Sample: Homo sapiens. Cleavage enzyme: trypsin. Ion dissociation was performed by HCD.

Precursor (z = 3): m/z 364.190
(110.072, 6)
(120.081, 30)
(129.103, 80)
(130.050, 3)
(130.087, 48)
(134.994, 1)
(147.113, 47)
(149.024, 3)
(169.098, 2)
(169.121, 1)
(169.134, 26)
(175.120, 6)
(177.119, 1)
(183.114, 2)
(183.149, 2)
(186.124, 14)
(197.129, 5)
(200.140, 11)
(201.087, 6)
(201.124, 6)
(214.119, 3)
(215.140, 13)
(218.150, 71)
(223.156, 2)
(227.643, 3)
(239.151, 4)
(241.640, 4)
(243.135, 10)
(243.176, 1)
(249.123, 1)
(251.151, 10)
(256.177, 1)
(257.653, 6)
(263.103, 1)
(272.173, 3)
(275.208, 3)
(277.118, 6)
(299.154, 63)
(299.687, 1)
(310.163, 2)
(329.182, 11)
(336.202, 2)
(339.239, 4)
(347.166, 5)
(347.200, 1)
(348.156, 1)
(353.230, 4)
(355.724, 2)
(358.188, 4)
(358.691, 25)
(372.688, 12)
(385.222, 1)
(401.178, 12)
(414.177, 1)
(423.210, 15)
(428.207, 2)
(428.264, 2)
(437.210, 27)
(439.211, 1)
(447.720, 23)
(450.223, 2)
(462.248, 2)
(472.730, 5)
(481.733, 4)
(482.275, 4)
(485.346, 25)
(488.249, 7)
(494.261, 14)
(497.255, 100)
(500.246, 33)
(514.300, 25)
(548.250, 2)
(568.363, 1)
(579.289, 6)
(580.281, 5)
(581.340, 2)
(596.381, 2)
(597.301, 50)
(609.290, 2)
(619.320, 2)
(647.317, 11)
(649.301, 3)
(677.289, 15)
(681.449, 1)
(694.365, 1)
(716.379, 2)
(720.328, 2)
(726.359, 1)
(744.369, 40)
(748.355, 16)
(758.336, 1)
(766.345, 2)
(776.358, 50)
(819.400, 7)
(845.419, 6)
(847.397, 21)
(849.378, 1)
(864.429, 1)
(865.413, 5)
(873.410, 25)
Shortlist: {"PVREDFEAK": 0.99}
Mods: none | Explained intensity: 69% | Bond coverage: 8 of 8 | Protein: Bridging integrator 3 (BIN3, Q9NQY0) | Position in protein: 167-175 | Species: Homo sapiens | Measured neutral mass: 1089.548 Da
Matched peaks: 497.255 = y8^2, 129.103 = y1-H2O, 218.150 = y2, 299.154 = b5^2, 597.301 = b5, 130.087 = y1-NH3, 147.113 = y1, 744.369 = b6, 500.246 = internal-VRED, 120.081 = imm F, 437.210 = b7^2, 169.134 = a2, 873.410 = b7, 447.720 = y7^2, 494.261 = y4, 372.688 = b6^2, 401.178 = internal-RED, 329.182 = y3-H2O, 200.140 = y2-H2O, 488.249 = y8-H2O^2, 579.289 = b5-H2O, 277.118 = internal-FE, 201.124 = y2-NH3, 201.087 = internal-EA, 845.419 = a7, 472.730 = b8^2, 197.129 = b2, 353.230 = b3, 482.275 = b4, 241.640 = b4^2, 358.188 = p-H2O^3, 548.250 = internal-REDF, 716.379 = a6, 336.202 = b3-NH3, 720.328 = y6-H2O, 609.290 = y5, 428.207 = b7-H2O^2, 348.156 = internal-FEA, 726.359 = b6-H2O, 263.103 = internal-DF, 385.222 = internal-VRE, 177.119 = b3^2, 439.211 = y7-NH3^2, 249.123 = internal-FE-CO, 256.177 = internal-VR